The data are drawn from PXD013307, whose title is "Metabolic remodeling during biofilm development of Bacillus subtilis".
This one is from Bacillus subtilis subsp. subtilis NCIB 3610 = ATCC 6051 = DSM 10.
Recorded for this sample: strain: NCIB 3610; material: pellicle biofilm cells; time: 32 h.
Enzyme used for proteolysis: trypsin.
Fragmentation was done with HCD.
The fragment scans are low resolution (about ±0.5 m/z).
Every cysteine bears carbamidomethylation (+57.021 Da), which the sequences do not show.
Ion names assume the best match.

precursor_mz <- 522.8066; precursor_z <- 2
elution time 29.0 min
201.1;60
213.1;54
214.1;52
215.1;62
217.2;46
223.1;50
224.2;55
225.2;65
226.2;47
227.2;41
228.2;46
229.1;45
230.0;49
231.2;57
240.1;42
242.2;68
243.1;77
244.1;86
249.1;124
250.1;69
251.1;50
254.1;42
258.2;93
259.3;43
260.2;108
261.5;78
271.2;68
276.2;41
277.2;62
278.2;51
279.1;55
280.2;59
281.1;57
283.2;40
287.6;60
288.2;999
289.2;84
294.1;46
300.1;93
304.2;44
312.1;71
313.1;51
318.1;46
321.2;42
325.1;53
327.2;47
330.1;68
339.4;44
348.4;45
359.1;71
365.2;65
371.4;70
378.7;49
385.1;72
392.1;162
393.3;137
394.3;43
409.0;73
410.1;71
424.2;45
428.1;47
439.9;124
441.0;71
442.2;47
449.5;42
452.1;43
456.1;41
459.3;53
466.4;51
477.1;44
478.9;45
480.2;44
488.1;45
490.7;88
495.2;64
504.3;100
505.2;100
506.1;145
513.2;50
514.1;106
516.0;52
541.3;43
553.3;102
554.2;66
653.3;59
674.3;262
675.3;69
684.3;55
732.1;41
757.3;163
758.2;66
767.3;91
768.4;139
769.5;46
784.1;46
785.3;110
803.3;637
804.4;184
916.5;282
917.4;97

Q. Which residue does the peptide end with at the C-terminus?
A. Residue: arginine (R).

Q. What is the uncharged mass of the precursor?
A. 1043.599 Da, from (m/z − 1.00728) × 2.

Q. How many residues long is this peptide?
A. It contains 9 residues.

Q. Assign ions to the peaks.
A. 288.2 -> y2 +LR, 504.3 -> y4 +TD, 674.3 -> y6 +GI, 803.3 -> y7 +E, 916.5 -> y8 +I, 242.2 -> b2 +KI, 541.3 -> b5 +EGI, 757.3 -> b7 +TD, 300.1 -> y5-H2O++, 224.2 -> b2-H2O, 225.2 -> b2-NH3, 514.1 -> p-H2O++, 675.3 -> y6 isotope, 758.2 -> b7 isotope, 804.4 -> y7 isotope, 917.4 -> y8 isotope

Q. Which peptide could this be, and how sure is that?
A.
* KIEGITDLR - firm

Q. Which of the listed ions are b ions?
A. b2, b5 and b7.

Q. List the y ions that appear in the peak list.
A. y2, y4, y6, y7 and y8.

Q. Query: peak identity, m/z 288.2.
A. The peak at m/z 288.2 is y2: the last 2 residues (LR), charge 1+.

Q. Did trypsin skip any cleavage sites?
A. Missed sites: 1, after K1.